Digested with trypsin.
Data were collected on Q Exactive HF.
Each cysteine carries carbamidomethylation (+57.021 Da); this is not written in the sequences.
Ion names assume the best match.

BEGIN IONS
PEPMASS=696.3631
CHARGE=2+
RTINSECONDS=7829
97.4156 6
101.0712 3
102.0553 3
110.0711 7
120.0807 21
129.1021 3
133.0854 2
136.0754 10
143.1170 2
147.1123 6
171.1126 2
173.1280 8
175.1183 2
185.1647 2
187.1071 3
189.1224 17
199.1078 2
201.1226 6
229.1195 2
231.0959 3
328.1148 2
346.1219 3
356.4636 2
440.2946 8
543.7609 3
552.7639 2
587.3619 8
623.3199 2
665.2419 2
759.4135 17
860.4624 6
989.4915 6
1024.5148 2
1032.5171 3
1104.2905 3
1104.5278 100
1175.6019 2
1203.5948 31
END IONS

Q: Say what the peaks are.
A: immonium E at 102.0553, immonium F at 120.0807, y2-H2O at 171.1126, y2 at 189.1224, internal TE at 231.0959, internal DTE-H2O at 328.1148, internal DTE at 346.1219, b4 at 440.2946, b10-H2O(2+) at 543.7609, b10(2+) at 552.7639, b5 at 587.3619, b7 at 759.4135, b8 at 860.4624, b9 at 989.4915, b10 at 1104.5278, a11 at 1175.6019, b11 at 1203.5948

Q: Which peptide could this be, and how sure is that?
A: RLGIFGDTEDVLG (confidence 99%)

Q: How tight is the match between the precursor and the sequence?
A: The m/z calculates to 696.3619, so the error is +1.7 ppm.

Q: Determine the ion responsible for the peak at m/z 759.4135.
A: Peak at m/z 759.4135, assigned b7: the first 7 residues (RLGIFGD), charge 1+.